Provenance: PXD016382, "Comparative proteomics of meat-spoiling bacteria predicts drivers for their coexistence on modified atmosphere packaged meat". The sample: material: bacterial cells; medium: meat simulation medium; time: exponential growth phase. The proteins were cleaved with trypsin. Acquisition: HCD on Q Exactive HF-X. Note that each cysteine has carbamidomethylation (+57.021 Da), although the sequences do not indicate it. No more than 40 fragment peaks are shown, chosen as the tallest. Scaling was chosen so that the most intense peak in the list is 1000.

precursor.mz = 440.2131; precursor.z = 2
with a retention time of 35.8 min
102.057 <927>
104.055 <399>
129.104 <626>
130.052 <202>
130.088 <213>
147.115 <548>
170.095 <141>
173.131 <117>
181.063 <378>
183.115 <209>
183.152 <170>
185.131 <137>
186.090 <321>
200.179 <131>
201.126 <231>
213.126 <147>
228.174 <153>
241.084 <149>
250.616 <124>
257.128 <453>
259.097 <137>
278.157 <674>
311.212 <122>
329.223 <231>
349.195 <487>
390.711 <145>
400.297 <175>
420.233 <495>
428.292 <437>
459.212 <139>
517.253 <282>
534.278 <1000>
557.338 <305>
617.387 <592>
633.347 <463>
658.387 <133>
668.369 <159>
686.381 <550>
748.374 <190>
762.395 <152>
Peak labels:
* 147.12 = y(1) +K
* 278.16 = y(2) +M
* 633.35 = y(5) +LNQ
* 748.37 = y(6) +D
* 130.09 = y(1)-NH3
* 104.06 = imm(M)
Plausible peptides:
  MDLNQMK [0.95]
Mods: none; Formula: C35H62N10O12S2; Calculated mass: 878.3990 Da; Mass error: +14.4 ppm; Intensity explained: 20%